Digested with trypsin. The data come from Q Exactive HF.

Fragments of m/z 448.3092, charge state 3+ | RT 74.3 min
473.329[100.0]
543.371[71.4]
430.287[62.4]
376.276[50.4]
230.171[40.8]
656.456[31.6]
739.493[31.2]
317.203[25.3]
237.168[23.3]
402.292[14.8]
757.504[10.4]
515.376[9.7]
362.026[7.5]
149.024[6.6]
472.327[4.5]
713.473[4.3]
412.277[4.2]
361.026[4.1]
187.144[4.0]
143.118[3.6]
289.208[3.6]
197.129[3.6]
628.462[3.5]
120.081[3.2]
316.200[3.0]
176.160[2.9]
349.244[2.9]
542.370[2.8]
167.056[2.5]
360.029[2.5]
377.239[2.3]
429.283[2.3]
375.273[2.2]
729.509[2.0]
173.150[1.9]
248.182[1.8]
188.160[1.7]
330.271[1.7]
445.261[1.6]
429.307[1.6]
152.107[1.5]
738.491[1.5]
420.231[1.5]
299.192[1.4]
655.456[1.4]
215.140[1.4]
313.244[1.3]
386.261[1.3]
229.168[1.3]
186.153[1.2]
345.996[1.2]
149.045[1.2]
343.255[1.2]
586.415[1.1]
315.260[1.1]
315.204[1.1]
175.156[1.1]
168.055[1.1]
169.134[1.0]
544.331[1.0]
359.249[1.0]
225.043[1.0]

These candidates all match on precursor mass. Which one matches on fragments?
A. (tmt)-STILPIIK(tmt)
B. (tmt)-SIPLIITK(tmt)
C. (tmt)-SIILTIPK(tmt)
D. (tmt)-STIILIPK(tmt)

Choose C, (tmt)-SIILTIPK(tmt).

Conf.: 99%
Explained peaks:
  187.14 int. LT-CO
  197.13 int. LT-H2O
  215.14 int. LT
  230.17 whole tag
  237.17 y_2++
  289.21 a_1+
  317.20 b_1+
  359.25 y_1-NH3+
  376.28 y_1+
  402.29 a_2+
  412.28 b_2-H2O+
  430.29 b_2+
  473.33 y_2+
  515.38 a_3+
  543.37 b_3+
  586.42 y_3+
  628.46 a_4+
  656.46 b_4+
  729.51 a_5+
  739.49 b_5-H2O+
  757.50 b_5+